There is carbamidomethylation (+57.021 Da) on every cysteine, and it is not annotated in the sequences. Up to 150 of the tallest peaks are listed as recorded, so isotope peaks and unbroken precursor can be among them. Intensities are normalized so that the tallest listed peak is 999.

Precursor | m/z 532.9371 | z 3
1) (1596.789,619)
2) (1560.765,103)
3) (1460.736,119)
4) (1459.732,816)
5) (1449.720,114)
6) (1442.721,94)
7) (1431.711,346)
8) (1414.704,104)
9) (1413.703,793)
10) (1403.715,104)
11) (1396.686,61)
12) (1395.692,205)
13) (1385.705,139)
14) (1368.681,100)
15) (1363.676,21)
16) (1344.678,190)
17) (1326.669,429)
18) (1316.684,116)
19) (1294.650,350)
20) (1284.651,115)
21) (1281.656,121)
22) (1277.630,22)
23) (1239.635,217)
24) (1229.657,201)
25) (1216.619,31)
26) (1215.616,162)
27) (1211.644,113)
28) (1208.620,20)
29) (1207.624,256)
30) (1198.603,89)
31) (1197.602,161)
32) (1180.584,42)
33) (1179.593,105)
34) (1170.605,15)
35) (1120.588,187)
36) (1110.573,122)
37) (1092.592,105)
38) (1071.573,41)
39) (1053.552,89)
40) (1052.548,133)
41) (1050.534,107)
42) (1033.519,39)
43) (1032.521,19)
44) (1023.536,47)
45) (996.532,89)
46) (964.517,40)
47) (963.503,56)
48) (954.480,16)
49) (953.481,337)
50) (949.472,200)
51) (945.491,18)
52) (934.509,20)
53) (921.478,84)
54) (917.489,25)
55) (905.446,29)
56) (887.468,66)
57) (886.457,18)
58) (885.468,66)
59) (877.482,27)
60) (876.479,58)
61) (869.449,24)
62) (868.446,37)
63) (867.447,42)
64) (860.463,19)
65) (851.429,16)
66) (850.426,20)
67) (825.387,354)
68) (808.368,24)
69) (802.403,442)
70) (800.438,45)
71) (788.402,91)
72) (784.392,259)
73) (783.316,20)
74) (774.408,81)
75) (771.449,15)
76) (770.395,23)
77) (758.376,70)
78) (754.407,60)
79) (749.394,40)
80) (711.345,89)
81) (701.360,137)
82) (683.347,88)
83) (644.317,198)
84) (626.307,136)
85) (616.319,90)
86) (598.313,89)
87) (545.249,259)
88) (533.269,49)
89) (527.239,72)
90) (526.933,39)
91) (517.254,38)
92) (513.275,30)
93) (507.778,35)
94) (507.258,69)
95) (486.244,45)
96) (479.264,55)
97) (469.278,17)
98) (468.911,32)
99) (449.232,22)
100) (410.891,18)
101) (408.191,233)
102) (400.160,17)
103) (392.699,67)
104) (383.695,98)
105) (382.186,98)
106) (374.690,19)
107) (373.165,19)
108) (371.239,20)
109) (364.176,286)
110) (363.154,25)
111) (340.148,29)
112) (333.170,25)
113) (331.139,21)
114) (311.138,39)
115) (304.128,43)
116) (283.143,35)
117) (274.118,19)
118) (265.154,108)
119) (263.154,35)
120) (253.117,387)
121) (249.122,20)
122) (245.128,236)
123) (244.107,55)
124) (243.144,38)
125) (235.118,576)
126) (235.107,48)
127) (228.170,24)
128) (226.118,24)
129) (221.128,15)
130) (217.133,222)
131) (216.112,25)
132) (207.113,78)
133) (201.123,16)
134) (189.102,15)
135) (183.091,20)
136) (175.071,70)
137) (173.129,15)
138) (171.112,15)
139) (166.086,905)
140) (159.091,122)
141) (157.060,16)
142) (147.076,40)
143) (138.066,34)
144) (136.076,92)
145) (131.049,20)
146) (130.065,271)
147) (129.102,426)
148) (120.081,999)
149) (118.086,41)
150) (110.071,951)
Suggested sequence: HPFYVKNKGWSSF (0.99)
Chemical formula: C78H105N19O18; Calculated mass: 1595.7885 Da; Error: +0.6 ppm; Intensity explained: 64%; Bonds covered: 12 of 12; Protein match: HMG box-containing protein 1 (HBP1, O60381); Position in protein: 300-312; Measured neutral mass: 1595.789 Da; Residues the ladder does not order: none
Assigned peaks:
imm(F)	120.081
imm(H)	110.071
y_1	166.086
y_12	1459.732
b_12-H2O	1413.703
parent	1596.789
b_2	235.118
b_11-H2O	1326.669
y_2	253.117
y_7	825.387
b_12	1431.711
y_8	953.481
b_3-H2O	364.176
b_4	545.249
internal-PF	245.128
internal-PFY	408.191
internal-PF-CO	217.133
b_10-H2O	1239.635
b_5	644.317
b_11	1344.678
y_10	1215.616
y_10-H2O	1197.602
b_5-H2O	626.307
y_9	1052.548
imm(W)	159.091
y_12 M+1	1460.736
a_11	1316.684
b_12-H2O M+1	1414.704
a_12	1403.715
b_3	382.186
imm(Y)	136.076
a_5	616.319
y_9 M+1	1053.552
b_8-H2O	996.532
y_6	711.345
y_10-H2O M+1	1198.603
b_4-H2O	527.239
internal-SS	175.071
internal-PFYV	507.258
b_6-H2O	754.407
internal-GW	244.107
y_2-H2O	235.107
internal-NKGW	486.244
b_9	1071.573
internal-SS-CO	147.076
internal-PFYVKN	749.394
internal-FY	311.138
parent-H2O+++	526.933
internal-KN	243.144
a_4	517.254
b_8++	507.778
internal-FY-CO	283.143
y_10 M+1	1216.619
y_3	340.148
internal-GW-CO	216.112
internal-VK	228.170
internal-GWS	331.139
internal-KNK	371.239
internal-WS	274.118
b_7	886.457
internal-SS-H2O	157.060
y_8 M+1	954.480

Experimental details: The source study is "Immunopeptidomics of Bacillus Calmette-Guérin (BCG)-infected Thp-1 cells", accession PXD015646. PMA-differentiated THP-1 cells infected with BCG-GFP; lysis, immunoprecipitation with W6/32 (HLA class I), acid elution, RP-HPLC cleanup into two pooled fractions (odd/even); nanoLC-MS/MS on Orbitrap Fusion Lumos, HCD, searched with no enzyme specificity. The sample: organism: Homo sapiens infected with Mycobacterium bovis BCG; strain: THP-1; material: macrophage-like cells (PMA-differentiated); treatment: infection with BCG-GFP; extract: HLA class I-bound peptides (W6/32 immunoprecipitation); fraction: pooled odd HPLC fractions. No protease was added before measurement. The data come from Orbitrap Fusion Lumos.